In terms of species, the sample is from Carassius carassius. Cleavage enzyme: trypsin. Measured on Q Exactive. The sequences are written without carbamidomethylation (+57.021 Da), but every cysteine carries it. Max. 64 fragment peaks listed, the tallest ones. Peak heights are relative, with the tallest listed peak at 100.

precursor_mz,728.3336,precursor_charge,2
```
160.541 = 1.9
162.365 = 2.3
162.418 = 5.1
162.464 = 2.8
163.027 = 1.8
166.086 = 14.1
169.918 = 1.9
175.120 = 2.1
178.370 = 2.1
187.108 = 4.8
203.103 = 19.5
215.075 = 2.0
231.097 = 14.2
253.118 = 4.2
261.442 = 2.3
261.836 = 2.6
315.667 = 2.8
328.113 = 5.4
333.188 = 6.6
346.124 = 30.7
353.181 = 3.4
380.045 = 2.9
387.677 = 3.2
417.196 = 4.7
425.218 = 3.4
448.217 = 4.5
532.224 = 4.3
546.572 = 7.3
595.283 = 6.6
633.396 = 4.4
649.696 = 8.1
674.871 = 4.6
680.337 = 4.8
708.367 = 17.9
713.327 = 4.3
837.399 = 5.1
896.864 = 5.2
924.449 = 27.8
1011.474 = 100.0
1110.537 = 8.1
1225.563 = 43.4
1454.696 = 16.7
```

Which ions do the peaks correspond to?
y1 = 175.120, int. VS = 187.108, a2 = 203.103, b2 = 231.097, b3-H2O = 328.113, y3 = 333.188, b3 = 346.124, int. SSEI = 417.196, y4 = 448.217, b5 = 532.224, y5 = 595.283, y6 = 708.367, y7 = 837.399, y8 = 924.449, y9 = 1011.474, y10 = 1110.537, y11 = 1225.563

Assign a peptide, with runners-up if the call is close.
TEDVSSEIFDTGR (confidence 99%)

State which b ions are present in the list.
b2, b3 and b5.

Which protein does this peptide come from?
TSC22 domain family protein 2-like isoform X1 (LOC113046081, A0A6P6JSZ3, Carassius auratus), residues 42 to 54.

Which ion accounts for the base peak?
It is y9 at m/z 1011.474: the last 9 residues (SSEIFDTGR), charge 1+.

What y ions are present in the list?
y1, y3, y4, y5, y6, y7, y8, y9, y10 and y11.